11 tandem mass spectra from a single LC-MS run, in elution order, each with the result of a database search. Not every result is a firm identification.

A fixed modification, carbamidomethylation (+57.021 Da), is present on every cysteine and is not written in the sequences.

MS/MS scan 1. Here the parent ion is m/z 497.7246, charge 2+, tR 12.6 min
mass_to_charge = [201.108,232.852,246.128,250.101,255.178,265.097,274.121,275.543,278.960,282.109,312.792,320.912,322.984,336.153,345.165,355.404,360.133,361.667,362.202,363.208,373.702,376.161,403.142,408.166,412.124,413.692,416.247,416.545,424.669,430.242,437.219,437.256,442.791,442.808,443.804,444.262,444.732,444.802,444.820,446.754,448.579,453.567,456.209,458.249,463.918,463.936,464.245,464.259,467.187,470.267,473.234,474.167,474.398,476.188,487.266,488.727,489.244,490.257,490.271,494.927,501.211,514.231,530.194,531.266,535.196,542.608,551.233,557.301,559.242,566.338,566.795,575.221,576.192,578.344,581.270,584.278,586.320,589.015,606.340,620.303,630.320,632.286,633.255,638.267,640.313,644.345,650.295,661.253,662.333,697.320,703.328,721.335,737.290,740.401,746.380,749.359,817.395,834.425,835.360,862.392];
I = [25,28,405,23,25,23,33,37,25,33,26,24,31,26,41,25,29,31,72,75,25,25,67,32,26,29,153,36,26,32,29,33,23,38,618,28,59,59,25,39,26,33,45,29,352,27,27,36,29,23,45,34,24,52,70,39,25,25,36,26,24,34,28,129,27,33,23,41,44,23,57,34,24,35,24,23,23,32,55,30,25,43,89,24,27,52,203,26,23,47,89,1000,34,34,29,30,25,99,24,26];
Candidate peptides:
#1 CIACQNTK	very high
Mods: only the fixed ones | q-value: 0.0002 | Species: Homo sapiens | Neutral mass: 993.435 Da
What each peak is: 362.202 [y3]; 490.257 [y4]; 650.295 [y5]; 721.335 [y6]; 834.425 [y7]; 274.121 [b2]; 345.165 [b3]; 633.255 [b5]; 473.234 [y4-NH3]; 632.286 [y5-H2O]; 703.328 [y6-H2O]; 817.395 [y7-NH3]; 246.128 [a2]; 488.727 [parent-H2O²⁺]; 360.133 [int ACQ]; 403.142 [int CQN]

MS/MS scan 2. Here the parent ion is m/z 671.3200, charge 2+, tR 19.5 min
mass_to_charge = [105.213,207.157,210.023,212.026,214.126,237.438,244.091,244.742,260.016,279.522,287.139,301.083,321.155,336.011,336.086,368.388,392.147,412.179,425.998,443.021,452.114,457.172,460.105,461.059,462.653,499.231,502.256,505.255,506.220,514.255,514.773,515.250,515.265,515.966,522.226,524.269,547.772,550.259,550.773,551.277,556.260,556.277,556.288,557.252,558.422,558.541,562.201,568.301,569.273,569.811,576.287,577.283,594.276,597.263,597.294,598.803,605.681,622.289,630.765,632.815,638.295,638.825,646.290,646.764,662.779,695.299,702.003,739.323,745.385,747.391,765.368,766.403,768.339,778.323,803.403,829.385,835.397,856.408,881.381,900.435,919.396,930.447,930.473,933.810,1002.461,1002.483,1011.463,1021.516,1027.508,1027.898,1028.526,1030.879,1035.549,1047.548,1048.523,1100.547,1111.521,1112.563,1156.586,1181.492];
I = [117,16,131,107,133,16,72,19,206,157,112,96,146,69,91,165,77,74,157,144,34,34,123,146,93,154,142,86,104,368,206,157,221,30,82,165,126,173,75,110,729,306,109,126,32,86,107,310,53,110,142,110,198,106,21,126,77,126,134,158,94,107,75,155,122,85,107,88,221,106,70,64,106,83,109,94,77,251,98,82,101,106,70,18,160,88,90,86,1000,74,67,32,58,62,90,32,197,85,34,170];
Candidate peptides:
#1 GEGAPGQPAEDSVK	high
Mods: none | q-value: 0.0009 | Species: Homo sapiens | Neutral mass: 1340.625 Da
What each peak is: 577.283 [y5]; 745.385 [y7]; 930.447 [y9]; 1027.508 [y10]; 514.255 [y10²⁺]; 244.091 [b3]; 412.179 [b5]; 597.263 [b7]; 856.408 [y8-NH3]; 505.255 [y10-H2O²⁺]; 569.273 [y12-H2O²⁺]

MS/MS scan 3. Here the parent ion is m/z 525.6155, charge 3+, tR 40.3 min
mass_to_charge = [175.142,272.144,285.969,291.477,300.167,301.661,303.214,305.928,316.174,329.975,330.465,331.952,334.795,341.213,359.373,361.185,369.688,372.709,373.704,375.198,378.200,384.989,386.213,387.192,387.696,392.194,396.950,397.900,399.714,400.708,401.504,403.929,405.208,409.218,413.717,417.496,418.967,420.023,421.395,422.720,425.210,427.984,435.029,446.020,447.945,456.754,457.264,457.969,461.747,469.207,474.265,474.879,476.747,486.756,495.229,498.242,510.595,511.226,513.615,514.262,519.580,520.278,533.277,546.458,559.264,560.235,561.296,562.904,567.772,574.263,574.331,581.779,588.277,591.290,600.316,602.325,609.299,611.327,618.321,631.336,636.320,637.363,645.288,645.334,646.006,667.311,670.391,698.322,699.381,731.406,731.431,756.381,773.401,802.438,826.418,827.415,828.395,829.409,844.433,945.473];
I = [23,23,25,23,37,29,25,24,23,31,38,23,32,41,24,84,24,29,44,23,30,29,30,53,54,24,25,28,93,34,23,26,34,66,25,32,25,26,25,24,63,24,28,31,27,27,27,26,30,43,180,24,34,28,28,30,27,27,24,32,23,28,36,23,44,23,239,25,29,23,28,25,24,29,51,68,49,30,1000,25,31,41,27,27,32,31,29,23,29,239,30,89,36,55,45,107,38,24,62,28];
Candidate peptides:
#1 QNKPTGFALGSIEGR	high
Mods: none | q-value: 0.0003 | Species: Homo sapiens | Neutral mass: 1573.825 Da
What each peak is: 361.185 [y3]; 474.265 [y4]; 561.296 [y5]; 618.321 [y6]; 731.406 [y7]; 802.438 [y8]; 773.401 [b7]; 844.433 [b8]; 422.720 [b8²⁺]; 272.144 [y5-H2O²⁺]; 600.316 [y6-H2O]; 609.299 [b6-NH3]; 756.381 [b7-NH3]; 378.200 [b7-H2O²⁺]; 826.418 [b8-H2O]; 827.415 [b8-NH3]; 413.717 [b8-H2O²⁺]

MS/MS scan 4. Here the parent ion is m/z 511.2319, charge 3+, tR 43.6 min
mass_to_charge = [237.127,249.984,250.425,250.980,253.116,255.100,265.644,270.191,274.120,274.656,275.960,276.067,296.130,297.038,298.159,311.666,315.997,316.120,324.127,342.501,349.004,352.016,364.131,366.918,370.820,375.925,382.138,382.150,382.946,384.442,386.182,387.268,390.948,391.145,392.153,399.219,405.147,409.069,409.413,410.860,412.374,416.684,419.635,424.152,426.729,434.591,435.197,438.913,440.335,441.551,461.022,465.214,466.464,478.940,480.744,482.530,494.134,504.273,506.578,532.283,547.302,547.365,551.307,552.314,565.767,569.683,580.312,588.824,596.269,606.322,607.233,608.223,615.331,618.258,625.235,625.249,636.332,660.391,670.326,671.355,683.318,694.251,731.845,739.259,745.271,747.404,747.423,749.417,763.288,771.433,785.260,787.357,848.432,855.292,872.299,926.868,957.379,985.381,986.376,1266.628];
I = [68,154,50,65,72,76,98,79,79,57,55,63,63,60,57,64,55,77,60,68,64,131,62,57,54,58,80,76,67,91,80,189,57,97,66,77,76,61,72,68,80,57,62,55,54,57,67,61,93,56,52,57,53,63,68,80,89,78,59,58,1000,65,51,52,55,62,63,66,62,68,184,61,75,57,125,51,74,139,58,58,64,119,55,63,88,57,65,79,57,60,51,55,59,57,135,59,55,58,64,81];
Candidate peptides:
#1 EGHWDCSICLVR	very high
Mods: only the fixed ones | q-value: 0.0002 | Species: Homo sapiens | Neutral mass: 1530.674 Da
What each peak is: 387.268 [y3]; 547.302 [y4]; 660.391 [y5]; 747.423 [y6]; 324.127 [b3]; 625.235 [b5]; 785.260 [b6]; 872.299 [b7]; 985.381 [b8]; 265.644 [y4-NH3²⁺]; 596.269 [y9-NH3²⁺]; 607.233 [b5-H2O]; 296.130 [a3]; 986.376 [b8 iso1]

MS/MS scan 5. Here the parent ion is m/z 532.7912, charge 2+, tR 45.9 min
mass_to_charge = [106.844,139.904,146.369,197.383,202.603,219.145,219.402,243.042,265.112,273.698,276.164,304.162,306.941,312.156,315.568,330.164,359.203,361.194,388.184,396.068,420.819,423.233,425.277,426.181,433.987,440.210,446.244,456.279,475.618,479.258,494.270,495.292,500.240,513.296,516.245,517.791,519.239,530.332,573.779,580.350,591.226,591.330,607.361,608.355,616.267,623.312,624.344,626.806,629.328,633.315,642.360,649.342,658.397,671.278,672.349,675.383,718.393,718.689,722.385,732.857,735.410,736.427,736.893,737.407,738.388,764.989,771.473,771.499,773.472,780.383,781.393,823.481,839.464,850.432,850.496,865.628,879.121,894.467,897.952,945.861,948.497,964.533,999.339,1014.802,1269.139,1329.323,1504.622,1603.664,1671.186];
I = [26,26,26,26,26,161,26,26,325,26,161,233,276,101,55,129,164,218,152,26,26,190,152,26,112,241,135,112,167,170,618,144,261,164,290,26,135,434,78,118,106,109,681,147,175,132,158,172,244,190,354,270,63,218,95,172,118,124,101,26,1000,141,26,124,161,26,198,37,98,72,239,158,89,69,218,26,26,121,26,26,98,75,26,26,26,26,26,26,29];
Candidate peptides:
#1 TDIQLAFTR	very high
Mods: none | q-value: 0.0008 | Species: Homo sapiens | Neutral mass: 1063.568 Da
What each peak is: 276.164 [y2]; 423.233 [y3]; 494.270 [y4]; 607.361 [y5]; 735.410 [y6]; 330.164 [b3]; 718.393 [y6-NH3]; 359.203 [y6-H2O²⁺]; 312.156 [b3-H2O]; 440.210 [b4-H2O]

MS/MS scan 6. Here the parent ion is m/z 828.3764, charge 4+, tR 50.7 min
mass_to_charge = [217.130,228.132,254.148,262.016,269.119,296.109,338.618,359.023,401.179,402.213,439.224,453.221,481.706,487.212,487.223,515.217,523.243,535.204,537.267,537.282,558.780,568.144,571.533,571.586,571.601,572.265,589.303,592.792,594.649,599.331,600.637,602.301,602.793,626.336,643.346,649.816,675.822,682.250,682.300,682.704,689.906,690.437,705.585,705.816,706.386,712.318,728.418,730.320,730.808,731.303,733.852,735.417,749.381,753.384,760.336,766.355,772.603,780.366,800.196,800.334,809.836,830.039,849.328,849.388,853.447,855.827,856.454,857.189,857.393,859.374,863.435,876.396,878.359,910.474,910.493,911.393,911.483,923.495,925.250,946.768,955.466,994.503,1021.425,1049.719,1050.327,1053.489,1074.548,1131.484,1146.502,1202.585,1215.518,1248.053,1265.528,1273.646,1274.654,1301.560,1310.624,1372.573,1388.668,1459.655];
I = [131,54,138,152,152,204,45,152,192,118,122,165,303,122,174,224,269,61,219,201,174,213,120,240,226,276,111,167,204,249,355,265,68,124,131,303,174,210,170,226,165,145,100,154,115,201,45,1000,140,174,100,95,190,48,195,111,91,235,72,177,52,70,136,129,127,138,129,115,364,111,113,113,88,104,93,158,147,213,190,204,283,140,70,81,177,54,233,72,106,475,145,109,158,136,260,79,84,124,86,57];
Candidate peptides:
#1 FPPLGGGGGIGYEANPGVPPATMSGSM[+15.9949]MGSDMVR	very low
#2 FPPLGGGGGIGYEANPGVPPATMSGSMM[+15.9949]GSDMVR	very low
#3 FPPLGGGGGIGYEANPGVPPATMSGSMMGSDM[+15.9949]VR	very low
#4 FPPLGGGGGIGYEANPGVPPATM[+15.9949]SGSMMGSDMVR	very low
Too few site-determining ions to place the modification firmly.
Neutral mass: 3309.476 Da
What each peak is (first sequence): 515.217 [y9²⁺]; 626.336 [b7]; 853.447 [b10]; 910.474 [b11]; 1202.585 [b13]; 1273.646 [b14]; 535.204 [y10-NH3²⁺]; 876.396 [y17-H2O²⁺]; 217.130 [a2]

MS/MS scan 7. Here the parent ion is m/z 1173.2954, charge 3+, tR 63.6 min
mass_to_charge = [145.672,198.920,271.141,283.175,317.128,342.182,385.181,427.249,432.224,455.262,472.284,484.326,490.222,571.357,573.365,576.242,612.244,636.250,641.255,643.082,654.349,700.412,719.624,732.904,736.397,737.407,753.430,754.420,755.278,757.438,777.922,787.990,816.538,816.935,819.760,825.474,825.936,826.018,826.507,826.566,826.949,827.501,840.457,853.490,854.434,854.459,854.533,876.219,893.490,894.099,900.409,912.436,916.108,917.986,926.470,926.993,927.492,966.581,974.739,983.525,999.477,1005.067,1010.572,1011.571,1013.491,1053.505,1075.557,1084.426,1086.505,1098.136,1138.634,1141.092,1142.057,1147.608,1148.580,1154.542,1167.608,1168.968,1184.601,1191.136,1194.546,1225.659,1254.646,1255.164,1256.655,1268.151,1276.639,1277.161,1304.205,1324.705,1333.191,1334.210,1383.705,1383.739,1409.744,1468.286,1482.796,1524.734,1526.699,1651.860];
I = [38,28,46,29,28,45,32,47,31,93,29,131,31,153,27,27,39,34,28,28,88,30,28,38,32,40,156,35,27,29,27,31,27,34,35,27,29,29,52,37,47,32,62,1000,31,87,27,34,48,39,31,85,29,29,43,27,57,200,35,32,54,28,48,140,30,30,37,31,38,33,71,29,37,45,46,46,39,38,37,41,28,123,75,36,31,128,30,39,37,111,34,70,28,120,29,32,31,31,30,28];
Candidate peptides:
#1 AQAALQAVSAVQSGSLALSGGPSNEGTVLPGQSPVLR	very high
Mods: none | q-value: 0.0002 | Species: Homo sapiens | Neutral mass: 3516.864 Da
What each peak is: 484.326 [y4]; 571.357 [y5]; 853.490 [y8]; 427.249 [y8²⁺]; 966.581 [y9]; 825.936 [y16²⁺]; 854.459 [y17²⁺]; 926.470 [y19²⁺]; 1254.646 [y26²⁺]; 1304.205 [y27²⁺]; 1468.286 [y31²⁺]; 271.141 [b3]; 342.182 [b4]; 455.262 [b5]; 654.349 [b7]; 753.430 [b8]; 840.457 [b9]; 1010.572 [b11]; 1138.634 [b12]; 1225.659 [b13]; 1482.796 [b16]; 816.935 [y16-H2O²⁺]; 917.986 [y19-NH3²⁺]; 736.397 [b8-NH3]; 893.490 [b10-H2O]; 1167.608 [parent-NH3³⁺]

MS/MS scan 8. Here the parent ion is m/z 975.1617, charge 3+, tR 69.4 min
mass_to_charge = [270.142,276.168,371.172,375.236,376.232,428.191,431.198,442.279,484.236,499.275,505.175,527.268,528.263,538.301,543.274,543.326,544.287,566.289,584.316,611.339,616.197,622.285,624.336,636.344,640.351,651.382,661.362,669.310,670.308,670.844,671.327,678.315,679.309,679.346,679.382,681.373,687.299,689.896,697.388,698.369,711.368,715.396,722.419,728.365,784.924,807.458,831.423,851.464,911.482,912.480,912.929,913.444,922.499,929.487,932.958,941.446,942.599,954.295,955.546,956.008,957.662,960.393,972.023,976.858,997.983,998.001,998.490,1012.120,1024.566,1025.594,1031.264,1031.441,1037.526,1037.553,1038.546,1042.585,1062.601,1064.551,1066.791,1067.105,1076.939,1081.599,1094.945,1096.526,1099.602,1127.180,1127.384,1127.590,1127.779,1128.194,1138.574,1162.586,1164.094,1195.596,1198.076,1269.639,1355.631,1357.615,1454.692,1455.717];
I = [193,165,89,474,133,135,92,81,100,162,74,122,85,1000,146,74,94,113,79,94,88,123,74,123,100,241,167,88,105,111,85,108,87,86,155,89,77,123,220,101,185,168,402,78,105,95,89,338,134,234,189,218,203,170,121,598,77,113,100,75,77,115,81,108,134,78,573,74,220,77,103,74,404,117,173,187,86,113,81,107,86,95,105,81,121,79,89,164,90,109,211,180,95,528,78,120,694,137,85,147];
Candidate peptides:
#1 SLSVNTLDVLGPCLVCGTDAEAIYVTR	very high
Mods: only the fixed ones | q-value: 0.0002 | Species: Homo sapiens | Neutral mass: 2922.463 Da
What each peak is: 276.168 [y2]; 375.236 [y3]; 538.301 [y4]; 651.382 [y5]; 722.419 [y6]; 851.464 [y7]; 922.499 [y8]; 1037.526 [y9]; 1138.574 [y10]; 1195.596 [y11]; 1355.631 [y12]; 678.315 [y12²⁺]; 1454.692 [y13]; 912.929 [y16²⁺]; 941.446 [y17²⁺]; 997.983 [y18²⁺]; 715.396 [b7]; 929.487 [b9]; 1042.585 [b10]; 1099.602 [b11]; 669.310 [y12-H2O²⁺]; 1096.526 [y20-NH3²⁺]; 270.142 [b3-H2O]; 484.236 [b5-NH3]; 697.388 [b7-H2O]; 698.369 [b7-NH3]; 911.482 [b9-H2O]; 912.480 [b9-NH3]; 1024.566 [b10-H2O]; 1081.599 [b11-H2O]; 371.172 [int PCL]; 687.299 [int PCLVCG]

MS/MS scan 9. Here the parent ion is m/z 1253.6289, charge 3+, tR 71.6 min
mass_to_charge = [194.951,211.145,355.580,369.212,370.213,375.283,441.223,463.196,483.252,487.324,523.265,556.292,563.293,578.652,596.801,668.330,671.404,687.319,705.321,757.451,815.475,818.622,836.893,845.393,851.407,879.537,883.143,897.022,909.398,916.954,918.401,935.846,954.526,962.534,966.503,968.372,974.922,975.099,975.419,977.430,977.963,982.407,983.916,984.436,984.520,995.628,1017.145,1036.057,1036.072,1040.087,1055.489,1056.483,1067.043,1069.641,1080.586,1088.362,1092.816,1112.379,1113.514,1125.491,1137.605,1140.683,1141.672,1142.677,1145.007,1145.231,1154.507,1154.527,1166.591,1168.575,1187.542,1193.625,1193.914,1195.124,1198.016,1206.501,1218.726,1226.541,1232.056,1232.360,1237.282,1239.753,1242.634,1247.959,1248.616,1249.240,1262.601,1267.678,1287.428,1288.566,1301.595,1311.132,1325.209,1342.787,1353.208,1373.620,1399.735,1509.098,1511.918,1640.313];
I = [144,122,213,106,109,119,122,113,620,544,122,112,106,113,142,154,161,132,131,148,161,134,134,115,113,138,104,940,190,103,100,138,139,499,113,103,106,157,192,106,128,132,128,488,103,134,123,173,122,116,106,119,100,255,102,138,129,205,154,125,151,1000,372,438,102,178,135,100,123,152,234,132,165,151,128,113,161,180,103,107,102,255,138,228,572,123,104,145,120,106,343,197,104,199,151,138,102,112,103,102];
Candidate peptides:
#1 APISNPGMSEAGNFGGNSFMPANGLTVAQNQVLNLIK	high
Mods: none | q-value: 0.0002 | Species: Homo sapiens | Neutral mass: 3757.865 Da
What each peak is: 487.324 [y4]; 1069.641 [y9]; 1140.683 [y10]; 1239.753 [y11]; 897.022 [y17²⁺]; 962.534 [y18²⁺]; 1036.072 [y19²⁺]; 1193.625 [y23²⁺]; 369.212 [b4]; 483.252 [b5]; 984.436 [b10]; 1055.489 [b11]; 1226.541 [b13]; 1373.620 [b14]; 563.293 [b6-NH3]; 1247.959 [parent-NH3³⁺]

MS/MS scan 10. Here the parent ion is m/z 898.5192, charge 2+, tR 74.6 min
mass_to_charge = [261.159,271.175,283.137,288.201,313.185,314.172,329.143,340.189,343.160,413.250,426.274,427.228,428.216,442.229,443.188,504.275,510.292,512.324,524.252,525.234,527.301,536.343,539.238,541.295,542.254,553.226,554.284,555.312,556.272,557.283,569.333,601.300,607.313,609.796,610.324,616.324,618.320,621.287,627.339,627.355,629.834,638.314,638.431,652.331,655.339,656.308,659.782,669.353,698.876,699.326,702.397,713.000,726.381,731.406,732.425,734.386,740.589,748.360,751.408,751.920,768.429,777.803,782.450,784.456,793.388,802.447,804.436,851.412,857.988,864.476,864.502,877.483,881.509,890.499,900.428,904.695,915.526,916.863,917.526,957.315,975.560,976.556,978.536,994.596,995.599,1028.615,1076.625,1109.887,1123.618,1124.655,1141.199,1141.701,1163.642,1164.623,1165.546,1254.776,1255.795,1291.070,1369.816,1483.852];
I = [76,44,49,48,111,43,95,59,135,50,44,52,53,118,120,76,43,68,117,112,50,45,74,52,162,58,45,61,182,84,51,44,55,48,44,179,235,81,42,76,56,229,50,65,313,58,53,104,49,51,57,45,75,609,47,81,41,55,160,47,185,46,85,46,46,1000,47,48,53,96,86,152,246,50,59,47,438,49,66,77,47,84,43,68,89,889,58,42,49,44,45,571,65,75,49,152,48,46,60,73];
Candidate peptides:
#1 VNVNDIILIALNTDLR	very high
Mods: none | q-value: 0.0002 | Species: Homo sapiens | Neutral mass: 1795.024 Da
What each peak is: 288.201 [y2]; 504.275 [y4]; 618.320 [y5]; 731.406 [y6]; 802.447 [y7]; 915.526 [y8]; 1028.615 [y9]; 1141.701 [y10]; 1254.776 [y11]; 1369.816 [y12]; 1483.852 [y13]; 313.185 [b3]; 427.228 [b4]; 542.254 [b5]; 655.339 [b6]; 768.429 [b7]; 881.509 [b8]; 994.596 [b9]; 271.175 [y2-NH3]; 601.300 [y5-NH3]; 1124.655 [y10-NH3]; 524.252 [b5-H2O]; 525.234 [b5-NH3]; 638.314 [b6-NH3]; 751.408 [b7-NH3]; 864.476 [b8-NH3]; 329.143 [int VND]; 343.160 [int NDI]; 442.229 [int VNDI]; 443.188 [int NVND]

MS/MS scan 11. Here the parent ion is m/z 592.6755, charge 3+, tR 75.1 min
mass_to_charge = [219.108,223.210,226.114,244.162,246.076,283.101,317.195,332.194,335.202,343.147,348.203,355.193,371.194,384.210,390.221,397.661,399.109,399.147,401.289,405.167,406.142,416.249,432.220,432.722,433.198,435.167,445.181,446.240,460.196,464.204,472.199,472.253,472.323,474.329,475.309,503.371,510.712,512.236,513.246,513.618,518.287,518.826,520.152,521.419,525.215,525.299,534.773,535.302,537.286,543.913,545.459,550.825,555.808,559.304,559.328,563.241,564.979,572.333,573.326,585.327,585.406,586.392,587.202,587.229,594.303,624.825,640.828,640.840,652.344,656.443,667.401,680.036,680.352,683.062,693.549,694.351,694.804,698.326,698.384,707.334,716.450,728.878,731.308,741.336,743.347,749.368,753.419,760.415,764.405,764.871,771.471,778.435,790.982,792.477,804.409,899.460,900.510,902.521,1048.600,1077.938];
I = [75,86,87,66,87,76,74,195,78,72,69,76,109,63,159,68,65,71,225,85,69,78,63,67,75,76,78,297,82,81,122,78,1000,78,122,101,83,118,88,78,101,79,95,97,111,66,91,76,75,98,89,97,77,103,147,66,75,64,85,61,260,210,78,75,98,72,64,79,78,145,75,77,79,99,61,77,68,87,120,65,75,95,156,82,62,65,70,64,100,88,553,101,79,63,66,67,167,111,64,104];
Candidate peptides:
#1 AFILGFQVEDALALIR	high
Mods: none | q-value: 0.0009 | Species: Homo sapiens | Neutral mass: 1775.005 Da
What each peak is: 401.289 [y3]; 472.323 [y4]; 585.406 [y5]; 656.443 [y6]; 771.471 [y7]; 900.510 [y8]; 332.194 [b3]; 555.808 [y10-NH3²⁺]; 371.194 [int DALA]; 432.220 [int GFQV]; 446.240 [int LGFQ]; 472.199 [int QVED]

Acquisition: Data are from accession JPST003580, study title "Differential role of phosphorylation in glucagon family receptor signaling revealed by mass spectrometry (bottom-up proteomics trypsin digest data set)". The sample material stems from Homo sapiens. Conditions of this sample: strain: FreeStyle 293-F; material: cells; treatment: biotinylated GCGR antagonist; dose: 1 µM; time: 10 min. Digestion enzyme: trypsin.